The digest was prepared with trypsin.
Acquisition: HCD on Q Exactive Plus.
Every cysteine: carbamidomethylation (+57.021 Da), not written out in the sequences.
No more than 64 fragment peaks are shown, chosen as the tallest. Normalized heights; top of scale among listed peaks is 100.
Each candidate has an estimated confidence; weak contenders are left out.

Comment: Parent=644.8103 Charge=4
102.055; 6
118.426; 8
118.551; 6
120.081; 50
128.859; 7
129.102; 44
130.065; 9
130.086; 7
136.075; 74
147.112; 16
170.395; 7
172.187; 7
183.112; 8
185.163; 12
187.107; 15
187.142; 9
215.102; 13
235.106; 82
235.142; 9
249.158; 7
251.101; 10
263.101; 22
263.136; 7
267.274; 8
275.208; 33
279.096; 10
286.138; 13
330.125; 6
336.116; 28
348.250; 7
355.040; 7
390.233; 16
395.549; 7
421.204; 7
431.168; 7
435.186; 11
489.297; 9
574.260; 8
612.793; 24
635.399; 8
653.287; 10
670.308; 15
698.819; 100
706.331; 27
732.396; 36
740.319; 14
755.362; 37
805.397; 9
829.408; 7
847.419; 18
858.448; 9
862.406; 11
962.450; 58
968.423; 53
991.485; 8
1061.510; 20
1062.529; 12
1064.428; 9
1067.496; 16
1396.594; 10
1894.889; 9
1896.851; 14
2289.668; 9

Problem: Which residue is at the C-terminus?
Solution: Lysine, K.

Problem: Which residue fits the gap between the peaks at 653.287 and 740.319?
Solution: That is a gap of 87.032, so it matches serine (S) (residue mass 87.032).

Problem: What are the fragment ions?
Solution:
y12 2+	698.819
a2	235.106
Imm-Y	136.075
y8	962.450
b8	968.423
Imm-F	120.081
y1-H2O	129.102
y13 2+	755.362
y6	732.396
y2	275.208
int GDY	336.116
y10 2+	612.793
b2	263.101
y9	1061.510
y7	847.419
y1	147.112
b9	1067.496
y3	390.233
y3-NH3 2+	187.107
y11 2+	670.308
b6	740.319
int DV	215.102
int IGD	286.138
int GDYV	435.186
y15 2+	862.406
int DY-CO	251.101
b5	653.287
int DY	279.096
y4	489.297
int YV-CO	235.142
int YV	263.136
y7-H2O	829.408
y1-NH3	130.086
int VDD	330.125

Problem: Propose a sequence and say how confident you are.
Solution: DFFKDSIDVIGDYVDDGWVDKK [0.99]

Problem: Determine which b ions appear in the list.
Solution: b2, b5, b6, b8 and b9.

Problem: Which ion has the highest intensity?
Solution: The ion y12 2+ gives the peak at m/z 698.819; it corresponds to the last 12 residues (GDYVDDGWVDKK), charge 2+.

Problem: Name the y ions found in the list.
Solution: y1, y2, y3, y4, y6, y7, y8, y9, y10, y11, y12, y13 and y15.

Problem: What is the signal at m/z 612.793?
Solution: The ion observed at m/z 612.793 is y10 2+. It represents the last 10 residues (YVDDGWVDKK), charge 2+.